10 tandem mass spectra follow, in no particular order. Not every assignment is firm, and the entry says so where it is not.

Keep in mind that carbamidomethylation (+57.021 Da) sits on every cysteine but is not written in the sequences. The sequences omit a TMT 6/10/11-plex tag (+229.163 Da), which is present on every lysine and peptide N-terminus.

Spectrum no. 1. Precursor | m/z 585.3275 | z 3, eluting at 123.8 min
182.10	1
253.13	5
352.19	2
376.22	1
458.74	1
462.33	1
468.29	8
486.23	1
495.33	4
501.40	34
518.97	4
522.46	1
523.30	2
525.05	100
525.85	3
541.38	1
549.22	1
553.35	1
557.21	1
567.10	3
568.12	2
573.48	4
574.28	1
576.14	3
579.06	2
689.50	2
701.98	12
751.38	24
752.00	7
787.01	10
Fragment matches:
253.13,y2
701.98,b10²⁺
751.38,b11²⁺
787.01,b12²⁺
468.29,y6-H2O²⁺ or b3-NH3
Possible peptides:
* VVGTAGSDEKVAY (fairly confident, 85%)
Modified residues: only the fixed ones; Neutral mass: 1752.961 Da; Stretches of unproven order: V1-K10

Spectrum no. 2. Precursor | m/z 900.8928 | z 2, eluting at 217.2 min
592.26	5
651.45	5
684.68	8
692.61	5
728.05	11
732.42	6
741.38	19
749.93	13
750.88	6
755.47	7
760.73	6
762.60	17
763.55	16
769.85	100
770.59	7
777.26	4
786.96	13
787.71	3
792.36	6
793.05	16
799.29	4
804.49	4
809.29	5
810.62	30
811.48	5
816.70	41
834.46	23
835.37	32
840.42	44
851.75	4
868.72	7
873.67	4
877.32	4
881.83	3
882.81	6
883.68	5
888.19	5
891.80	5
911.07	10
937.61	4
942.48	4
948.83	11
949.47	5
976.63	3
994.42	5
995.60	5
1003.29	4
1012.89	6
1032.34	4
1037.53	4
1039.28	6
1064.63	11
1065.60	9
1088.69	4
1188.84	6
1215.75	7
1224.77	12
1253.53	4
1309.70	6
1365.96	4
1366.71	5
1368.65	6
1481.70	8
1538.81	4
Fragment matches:
1039.28,y9
762.60,b4
877.32,b5
1037.53,b6
1253.53,b8
1368.65,b9
1481.70,b10
1538.81,b11
Possible peptides:
* CQLMDCSEDLGML (fairly confident, 90%)
Modified residues: only the fixed ones; Neutral mass: 1799.771 Da; Stretches of unproven order: C1-M4, S7-E8, M12-L13

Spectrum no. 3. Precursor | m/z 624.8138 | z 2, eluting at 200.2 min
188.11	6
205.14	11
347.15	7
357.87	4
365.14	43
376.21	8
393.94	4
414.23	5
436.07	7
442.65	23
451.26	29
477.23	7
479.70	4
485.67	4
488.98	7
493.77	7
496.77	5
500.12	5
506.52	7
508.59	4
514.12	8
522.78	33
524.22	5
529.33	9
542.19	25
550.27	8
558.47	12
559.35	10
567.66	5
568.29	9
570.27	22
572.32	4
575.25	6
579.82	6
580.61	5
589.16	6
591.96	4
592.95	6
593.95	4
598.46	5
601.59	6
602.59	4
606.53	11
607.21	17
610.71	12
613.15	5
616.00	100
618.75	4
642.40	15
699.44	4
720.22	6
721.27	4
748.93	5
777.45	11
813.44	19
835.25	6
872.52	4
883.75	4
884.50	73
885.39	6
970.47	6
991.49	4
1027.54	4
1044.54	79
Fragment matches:
205.14,y1
365.14,y2
436.07,y3
550.27,y4
607.21,y5
835.25,y7
414.23,b2
529.33,b3
642.40,b4
699.44,b5
813.44,b6
884.50,b7
1044.54,b8
347.15,y2-H2O
1027.54,b8-NH3
616.00,p-H2O²⁺
885.39,b7 iso1
Possible peptides:
* IADLGNACW (confident, 99%)
Modified residues: only the fixed ones; Neutral mass: 1247.613 Da; Stretches of unproven order: I1-A2

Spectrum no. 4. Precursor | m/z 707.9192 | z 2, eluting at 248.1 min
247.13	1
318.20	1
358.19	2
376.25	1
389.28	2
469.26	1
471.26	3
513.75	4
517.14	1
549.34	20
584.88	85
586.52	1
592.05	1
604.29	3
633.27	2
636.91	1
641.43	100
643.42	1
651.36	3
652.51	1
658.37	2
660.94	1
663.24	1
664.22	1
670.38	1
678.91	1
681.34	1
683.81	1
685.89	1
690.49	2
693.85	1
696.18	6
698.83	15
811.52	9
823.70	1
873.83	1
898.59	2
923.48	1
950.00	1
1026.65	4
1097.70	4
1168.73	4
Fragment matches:
318.20,y3
604.29,y7
811.52,b5
1026.65,b8
1097.70,b9
1168.73,b10
698.83,p-H2O²⁺
Possible peptides:
* LIEIISGAAALD (fairly confident, 90%)
Modified residues: only the fixed ones; Neutral mass: 1413.824 Da; Stretches of unproven order: L1-I5, S6-A8, L11-D12

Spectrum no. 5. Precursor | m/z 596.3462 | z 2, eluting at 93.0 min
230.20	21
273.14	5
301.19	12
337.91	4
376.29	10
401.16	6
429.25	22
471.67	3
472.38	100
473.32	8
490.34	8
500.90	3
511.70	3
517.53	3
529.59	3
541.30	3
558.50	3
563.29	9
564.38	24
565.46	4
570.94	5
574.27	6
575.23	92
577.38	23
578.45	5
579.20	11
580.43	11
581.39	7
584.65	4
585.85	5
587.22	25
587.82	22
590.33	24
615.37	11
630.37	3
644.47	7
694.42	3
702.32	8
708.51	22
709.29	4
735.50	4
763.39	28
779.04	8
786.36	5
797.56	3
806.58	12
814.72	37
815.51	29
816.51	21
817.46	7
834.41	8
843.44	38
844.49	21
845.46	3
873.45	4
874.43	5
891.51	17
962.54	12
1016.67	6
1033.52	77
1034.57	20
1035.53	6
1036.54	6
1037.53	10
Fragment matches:
376.29,y1
490.34,y2
577.38,y3
763.39,y4
834.41,y5
891.51,y6
301.19,b1
429.25,b3
615.37,b4
702.32,b5
472.38,y2-H2O
873.45,y6-H2O
874.43,y6-NH3
273.14,a1
587.22,p-H2O²⁺
578.45,y3 iso1
Possible peptides:
* AGAWSNK (confident, 99%)
Modified residues: only the fixed ones; Neutral mass: 1190.678 Da; Stretches of unproven order: none

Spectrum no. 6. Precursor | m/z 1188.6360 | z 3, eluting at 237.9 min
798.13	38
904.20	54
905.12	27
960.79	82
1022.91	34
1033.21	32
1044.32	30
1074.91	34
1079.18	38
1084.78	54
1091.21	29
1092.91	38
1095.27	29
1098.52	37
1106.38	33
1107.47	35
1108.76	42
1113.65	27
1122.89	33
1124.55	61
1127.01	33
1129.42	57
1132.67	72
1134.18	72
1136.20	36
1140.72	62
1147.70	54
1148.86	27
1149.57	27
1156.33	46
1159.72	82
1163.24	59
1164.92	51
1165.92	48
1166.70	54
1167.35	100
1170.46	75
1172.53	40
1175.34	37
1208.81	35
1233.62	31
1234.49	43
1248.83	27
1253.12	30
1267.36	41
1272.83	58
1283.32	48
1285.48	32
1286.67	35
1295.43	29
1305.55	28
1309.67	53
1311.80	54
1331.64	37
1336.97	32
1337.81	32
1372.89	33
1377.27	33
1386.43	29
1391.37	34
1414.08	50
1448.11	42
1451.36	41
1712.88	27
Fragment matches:
1140.72,y8
904.20,y14²⁺
960.79,y15²⁺
1074.91,y17²⁺
1124.55,y18²⁺
1159.72,y19²⁺
1132.67,b8
Possible peptides:
* M[Oxidation]VEEIGVELAVLDLPDLPEDELAHSVQK isolated at M+1 (tentative, 50%)
Neutral mass: 3562.886 Da (M+1 peak)

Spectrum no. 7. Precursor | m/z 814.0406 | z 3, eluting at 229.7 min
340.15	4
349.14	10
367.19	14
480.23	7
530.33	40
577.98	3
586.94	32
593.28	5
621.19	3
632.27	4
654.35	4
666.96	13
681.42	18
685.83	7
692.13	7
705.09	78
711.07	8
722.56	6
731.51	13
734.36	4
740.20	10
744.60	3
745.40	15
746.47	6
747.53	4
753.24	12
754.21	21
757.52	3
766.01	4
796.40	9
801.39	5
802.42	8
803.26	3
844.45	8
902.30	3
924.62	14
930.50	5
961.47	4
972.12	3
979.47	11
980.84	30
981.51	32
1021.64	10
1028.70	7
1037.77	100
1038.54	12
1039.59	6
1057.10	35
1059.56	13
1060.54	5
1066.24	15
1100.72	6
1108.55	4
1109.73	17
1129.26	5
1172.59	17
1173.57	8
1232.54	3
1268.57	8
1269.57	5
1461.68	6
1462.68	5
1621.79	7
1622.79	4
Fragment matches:
367.19,y4
480.23,y5
593.28,y6
979.47,y9
1108.55,y10
1268.57,y11
632.27,b3
745.40,b4
930.50,b6
1059.56,b7
530.33,b7²⁺
1172.59,b8
586.94,b8²⁺
666.96,b9²⁺
1461.68,b10
731.51,b10²⁺
1621.79,b11
924.62,b13²⁺
980.84,b14²⁺
1037.77,b15²⁺
1066.24,b16²⁺
1109.73,b17²⁺
349.14,y4-H2O
801.39,y8-H2O
961.47,y9-H2O
972.12,b14-H2O²⁺
1057.10,b16-H2O²⁺
1100.72,b17-H2O²⁺
802.42,b11-H2O²⁺ or y8-NH3
746.47,b4 iso1
1060.54,b7 iso1
1173.57,b8 iso1
1269.57,y11 iso1
1462.68,b10 iso1
1622.79,b11 iso1
Possible peptides:
* CNQIANELCECPELLGSGF (fairly confident, 90%)
Modified residues: only the fixed ones; Neutral mass: 2439.100 Da; Stretches of unproven order: C1-Q3, A5-N6, P12-E13, G18-F19

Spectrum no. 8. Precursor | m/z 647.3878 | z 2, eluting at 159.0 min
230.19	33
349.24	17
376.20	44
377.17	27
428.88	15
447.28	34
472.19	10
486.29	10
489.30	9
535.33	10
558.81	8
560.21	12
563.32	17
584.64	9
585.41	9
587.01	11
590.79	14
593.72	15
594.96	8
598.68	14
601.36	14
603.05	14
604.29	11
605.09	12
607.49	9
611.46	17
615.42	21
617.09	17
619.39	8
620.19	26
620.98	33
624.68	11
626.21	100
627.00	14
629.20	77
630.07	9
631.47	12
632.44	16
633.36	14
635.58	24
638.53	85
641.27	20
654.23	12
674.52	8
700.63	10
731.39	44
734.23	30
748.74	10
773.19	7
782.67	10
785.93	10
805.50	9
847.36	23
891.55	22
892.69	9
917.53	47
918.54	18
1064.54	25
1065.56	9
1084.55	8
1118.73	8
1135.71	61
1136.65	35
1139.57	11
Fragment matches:
376.20,y1
447.28,y2
560.21,y3
674.52,y4
731.39,y5
917.53,y6
563.32,b2
620.19,b3
734.23,b4
847.36,b5
349.24,a1
535.33,a2
638.53,p-H2O²⁺
Possible peptides:
* FWGNIAK (confident, 99%)
Modified residues: only the fixed ones; Neutral mass: 1292.761 Da; Stretches of unproven order: none

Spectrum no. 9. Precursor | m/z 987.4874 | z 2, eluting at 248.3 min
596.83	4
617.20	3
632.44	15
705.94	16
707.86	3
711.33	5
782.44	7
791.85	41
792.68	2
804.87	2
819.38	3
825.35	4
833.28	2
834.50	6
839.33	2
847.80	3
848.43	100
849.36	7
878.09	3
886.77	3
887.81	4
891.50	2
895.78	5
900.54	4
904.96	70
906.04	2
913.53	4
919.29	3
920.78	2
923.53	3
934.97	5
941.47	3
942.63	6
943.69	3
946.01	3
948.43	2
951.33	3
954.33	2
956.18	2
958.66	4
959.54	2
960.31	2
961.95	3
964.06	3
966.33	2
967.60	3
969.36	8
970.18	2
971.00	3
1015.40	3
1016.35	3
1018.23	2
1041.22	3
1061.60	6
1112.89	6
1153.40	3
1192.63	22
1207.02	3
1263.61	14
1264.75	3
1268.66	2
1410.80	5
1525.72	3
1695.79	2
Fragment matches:
711.33,y6
782.44,y7
913.53,y8
1061.60,b8
1192.63,b9
1263.61,b10
1410.80,b11
1525.72,b12
1695.79,b14
632.44,a4
834.50,a6
1264.75,b10 iso1
Possible peptides:
* SVDETTQAMAFDGIIF (fairly confident, 90%)
Modified residues: only the fixed ones; Neutral mass: 1972.960 Da; Stretches of unproven order: S1-A8, G13-I14, I15-F16

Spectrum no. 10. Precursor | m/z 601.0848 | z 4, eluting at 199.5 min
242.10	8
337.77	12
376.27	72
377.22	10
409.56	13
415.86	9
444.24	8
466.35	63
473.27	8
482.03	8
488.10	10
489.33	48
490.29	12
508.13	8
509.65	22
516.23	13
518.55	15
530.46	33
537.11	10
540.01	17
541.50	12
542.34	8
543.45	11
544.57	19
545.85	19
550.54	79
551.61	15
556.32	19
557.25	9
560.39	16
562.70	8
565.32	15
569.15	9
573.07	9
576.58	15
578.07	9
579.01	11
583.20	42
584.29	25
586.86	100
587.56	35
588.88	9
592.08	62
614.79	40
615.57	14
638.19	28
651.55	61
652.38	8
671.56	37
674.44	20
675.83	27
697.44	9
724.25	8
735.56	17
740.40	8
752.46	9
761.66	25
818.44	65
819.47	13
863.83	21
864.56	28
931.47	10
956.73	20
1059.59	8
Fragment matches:
376.27,y1
489.33,y2
560.39,y3
674.44,y4
337.77,y4²⁺
444.24,y6²⁺
550.54,y8²⁺
614.79,y9²⁺
671.56,y10²⁺
735.56,y11²⁺
818.44,b5
931.47,b6
1059.59,b7
530.46,b7²⁺
586.86,b8²⁺
651.55,b9²⁺
956.73,b15²⁺
578.07,b8-H2O²⁺
377.22,y1 iso1
490.29,y2 iso1
819.47,b5 iso1
Possible peptides:
* ICSEVLQLEPDNVNALK isolated at M+1 (confident, 99%)
Modified residues: only the fixed ones; Neutral mass: 2400.310 Da (M+1 peak); Stretches of unproven order: I1-V5, P10-D11, N12-V13

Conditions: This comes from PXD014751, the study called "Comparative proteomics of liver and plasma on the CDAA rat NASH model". This one is from Rattus norvegicus. Experimental condition: strain: Han Wistar (RjHan:WI); time: 12 weeks on diet; diet: CDAA and CSAA animals mixed in one TMT plex. Proteins were digested with trypsin. The mass spectrometer used was Orbitrap Fusion Lumos, with CID as the fragmentation method. The fragment scans are low resolution (about ±0.5 m/z).